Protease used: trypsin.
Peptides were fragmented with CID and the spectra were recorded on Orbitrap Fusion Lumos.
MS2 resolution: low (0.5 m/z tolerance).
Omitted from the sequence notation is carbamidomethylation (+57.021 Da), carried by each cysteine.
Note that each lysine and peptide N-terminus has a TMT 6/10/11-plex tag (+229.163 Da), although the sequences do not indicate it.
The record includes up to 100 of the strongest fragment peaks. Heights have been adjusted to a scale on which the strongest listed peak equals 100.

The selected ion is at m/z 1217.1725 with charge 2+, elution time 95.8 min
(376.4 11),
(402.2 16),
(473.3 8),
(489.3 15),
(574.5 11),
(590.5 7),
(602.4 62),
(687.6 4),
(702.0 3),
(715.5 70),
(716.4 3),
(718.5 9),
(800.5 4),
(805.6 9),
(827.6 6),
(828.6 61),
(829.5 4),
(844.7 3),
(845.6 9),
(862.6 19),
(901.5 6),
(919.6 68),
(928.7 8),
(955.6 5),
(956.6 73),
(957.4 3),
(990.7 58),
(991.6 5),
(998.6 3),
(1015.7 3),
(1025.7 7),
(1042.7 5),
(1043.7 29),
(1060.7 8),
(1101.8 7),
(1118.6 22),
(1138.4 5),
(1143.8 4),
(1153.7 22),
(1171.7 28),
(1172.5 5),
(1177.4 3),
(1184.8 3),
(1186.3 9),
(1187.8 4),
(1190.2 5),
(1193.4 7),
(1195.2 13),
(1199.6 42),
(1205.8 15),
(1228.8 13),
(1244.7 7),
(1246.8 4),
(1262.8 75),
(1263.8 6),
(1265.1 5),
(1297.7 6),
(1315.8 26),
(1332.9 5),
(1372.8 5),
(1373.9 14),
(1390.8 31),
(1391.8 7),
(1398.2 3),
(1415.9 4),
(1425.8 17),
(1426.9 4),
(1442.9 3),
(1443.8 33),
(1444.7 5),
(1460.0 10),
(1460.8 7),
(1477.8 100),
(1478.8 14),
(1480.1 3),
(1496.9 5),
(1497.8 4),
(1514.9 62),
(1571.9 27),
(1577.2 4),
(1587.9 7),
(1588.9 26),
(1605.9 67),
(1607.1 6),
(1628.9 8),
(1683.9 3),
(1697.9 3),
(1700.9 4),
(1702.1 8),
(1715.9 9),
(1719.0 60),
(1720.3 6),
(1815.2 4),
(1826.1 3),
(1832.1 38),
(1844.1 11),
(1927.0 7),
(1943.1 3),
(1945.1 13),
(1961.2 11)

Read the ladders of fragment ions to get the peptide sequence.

For precursor m/z 1217.1725 and charge 2+: neutral mass 2432.330 Da.

We read the y series from the C-terminus, starting from water plus a proton (19.018):
y1 376.4: +357.4 = K(+229.16)
y2 489.3: +112.9 = L/I
y3 590.5: +101.2 = T
y4 718.5: +128.0 = Q
y5 805.6: +87.1 = S
y6 862.6: +57.0 = G
y7 919.6: +57.0 = G
y8 990.7: +71.1 = A
y9 1118.6: +127.9 = Q
y10 1205.8: +87.2 = S
y11 1262.8: +57.0 = G
y12 1390.8: +128.0 = Q
y13 1477.8: +87.0 = S
y14 1605.9: +128.1 = Q
y15 1719.0: +113.1 = L/I
y16 1832.1: +113.1 = L/I
y17 1961.2: +129.1 = E
Difference between MH+ and the last y ion: 472.1 = possibly D + Q, or E + N, or G + W, or R + S, after taking off the terminal +229.16

The b series is read from the N-terminus and starts from a proton (1.007):
b2 402.2: +401.2 = possibly A + T, or D + G, after taking off the terminal +229.16
b3 473.3: +71.1 = A
b4 602.4: +129.1 = E
b5 715.5: +113.1 = L/I
b6 828.6: +113.1 = L/I
b7 956.6: +128.0 = Q
b8 1043.7: +87.1 = S
b9 1171.7: +128.0 = Q
b10 1228.8: +57.1 = G
b11 1315.8: +87.0 = S
b12 1443.8: +128.0 = Q
b13 1514.9: +71.1 = A
b14 1571.9: +57.0 = G
b15 1628.9: +57.0 = G
b16 1715.9: +87.0 = S
b17 1844.1: +128.2 = Q
b18 1945.1: +101.0 = T
Mass difference, last b ion to MH+ minus H2O: 470.2 = possibly K(+229.16) + L/I

So far the sequence reads [401.2]AELLQSQGSQAGGSQTLK, with masses in place of the unread parts. L stands for leucine or isoleucine, which have the same mass.

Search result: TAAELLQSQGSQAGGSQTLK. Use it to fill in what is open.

401.2 Da is (+229.16)-TA, whose residues add up to 401.248.
Whole peptide: calculated 2432.328 Da, measured 2432.330.

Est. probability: 99%
Interpreted peaks:
y1+: 376.4
b2+: 402.2
b3+: 473.3
y2+: 489.3
a4+: 574.5
y3+: 590.5
b4+: 602.4
a5+: 687.6
b5+: 715.5
b5+ iso1: 716.4
y4+: 718.5
a6+: 800.5
y5+: 805.6
b6+: 828.6
b6+ iso1: 829.5
y6-H2O+: 844.7
y6-NH3+: 845.6
y6+: 862.6
y7-H2O+: 901.5
y7+: 919.6
a7+: 928.7
b7+: 956.6
b7+ iso1: 957.4
y8+: 990.7
y8+ iso1: 991.6
a8+: 1015.7
b8-H2O+: 1025.7
b8+: 1043.7
y9+: 1118.6
a9+: 1143.8
b9-H2O+: 1153.7
b9+: 1171.7
y10-H2O+: 1187.8
y10+: 1205.8
b10+: 1228.8
y11-H2O+: 1244.7
y11+: 1262.8
y11+ iso1: 1263.8
b11-H2O+: 1297.7
b11+: 1315.8
y12-H2O+: 1372.8
y12-NH3+: 1373.9
y12+: 1390.8
y12+ iso1: 1391.8
a12+: 1415.9
b12-H2O+: 1425.8
b12+: 1443.8
b12+ iso1: 1444.7
y13+: 1477.8
y13+ iso1: 1478.8
b13-H2O+: 1496.9
b13+: 1514.9
b14+: 1571.9
y14-H2O+: 1587.9
y14-NH3+: 1588.9
y14+: 1605.9
y14+ iso1: 1607.1
b15+: 1628.9
b16-H2O+: 1697.9
y15-H2O+: 1700.9
y15-NH3+: 1702.1
b16+: 1715.9
y15+: 1719.0
b17-H2O+: 1826.1
y16+: 1832.1
b17+: 1844.1
b18-H2O+: 1927.0
y17-H2O+: 1943.1
b18+: 1945.1
y17+: 1961.2